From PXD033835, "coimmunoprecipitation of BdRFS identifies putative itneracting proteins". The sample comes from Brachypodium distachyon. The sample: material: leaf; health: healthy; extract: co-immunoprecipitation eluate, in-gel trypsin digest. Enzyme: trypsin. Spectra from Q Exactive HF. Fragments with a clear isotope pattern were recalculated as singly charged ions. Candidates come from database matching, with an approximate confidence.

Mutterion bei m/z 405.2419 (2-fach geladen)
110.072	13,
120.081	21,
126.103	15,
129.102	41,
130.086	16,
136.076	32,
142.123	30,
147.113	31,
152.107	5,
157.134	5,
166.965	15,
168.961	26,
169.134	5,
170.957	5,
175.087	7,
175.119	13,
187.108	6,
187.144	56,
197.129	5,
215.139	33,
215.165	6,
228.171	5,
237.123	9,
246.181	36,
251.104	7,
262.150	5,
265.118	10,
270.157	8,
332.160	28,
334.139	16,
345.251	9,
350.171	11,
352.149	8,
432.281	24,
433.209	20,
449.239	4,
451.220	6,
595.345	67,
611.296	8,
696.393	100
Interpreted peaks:
129.102: y1-H2O
130.086: y1-NH3
136.076: Imm-Y
147.113: y1
187.108: int SV
187.144: a2
197.129: b2-H2O
215.139: b2
228.171: y2-H2O
237.123: int TY-CO
246.181: y2
251.104: int YS
265.118: int TY
332.160: int YSV-H2O
334.139: int TYS-H2O
345.251: y3
350.171: int YSV
352.149: int TYS
432.281: y4
449.239: int YSVV
451.220: int TYSV
595.345: y5
696.393: y6
Match: ITYSVVK
ID confidence: very strong
PTMs: none
Chemical formula: C38H64N8O11
Monoisotopic mass: 808.4695 Da
Intensity explained: 73%
Backbone bonds with an ion: 6 of 6
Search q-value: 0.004
From protein: V-type proton ATPase catalytic subunit A (LOC100842214, I1GVU2)